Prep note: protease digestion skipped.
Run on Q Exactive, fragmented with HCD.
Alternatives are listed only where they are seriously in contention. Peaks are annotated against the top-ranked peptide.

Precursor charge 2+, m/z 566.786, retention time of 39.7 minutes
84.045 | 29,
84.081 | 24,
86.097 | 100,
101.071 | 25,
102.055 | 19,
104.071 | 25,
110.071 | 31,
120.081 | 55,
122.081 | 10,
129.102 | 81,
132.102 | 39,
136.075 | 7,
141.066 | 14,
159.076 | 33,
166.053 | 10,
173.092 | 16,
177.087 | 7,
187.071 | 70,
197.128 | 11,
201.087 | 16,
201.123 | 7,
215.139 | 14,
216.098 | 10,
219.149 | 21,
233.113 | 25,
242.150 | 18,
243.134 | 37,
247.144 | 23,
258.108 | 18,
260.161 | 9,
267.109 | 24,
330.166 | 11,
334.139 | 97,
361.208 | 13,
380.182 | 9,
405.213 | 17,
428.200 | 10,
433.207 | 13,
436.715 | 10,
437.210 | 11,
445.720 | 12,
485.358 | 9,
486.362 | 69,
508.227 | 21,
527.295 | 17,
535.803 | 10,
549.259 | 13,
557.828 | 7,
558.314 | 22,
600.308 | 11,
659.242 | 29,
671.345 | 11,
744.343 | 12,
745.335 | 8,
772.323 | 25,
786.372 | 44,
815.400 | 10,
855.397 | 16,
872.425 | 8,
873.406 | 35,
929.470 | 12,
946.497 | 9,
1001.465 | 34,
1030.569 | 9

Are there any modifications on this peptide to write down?
Negative.

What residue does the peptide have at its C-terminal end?
Leucine or isoleucine, written L/I.

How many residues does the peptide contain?
The peptide has 11 residues.

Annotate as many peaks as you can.
immonium E-H2O	84.05
immonium L/I	86.10
immonium Q	101.07
immonium E	102.06
y1	132.10
a2	159.08
b2	187.07
y2-H2O	242.15
y2-NH3	243.13
b3	258.11
y2	260.16
y3-NH3	330.17
b9-H2O^2+	428.20
b9^2+	437.21
b5	527.30
b7	671.35
b8	786.37
b9-H2O	855.40
b9	873.41
y9-NH3	929.47
y9	946.50
b10	1001.47

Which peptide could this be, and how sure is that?
GEALRGSDSQL
Conf.: 99%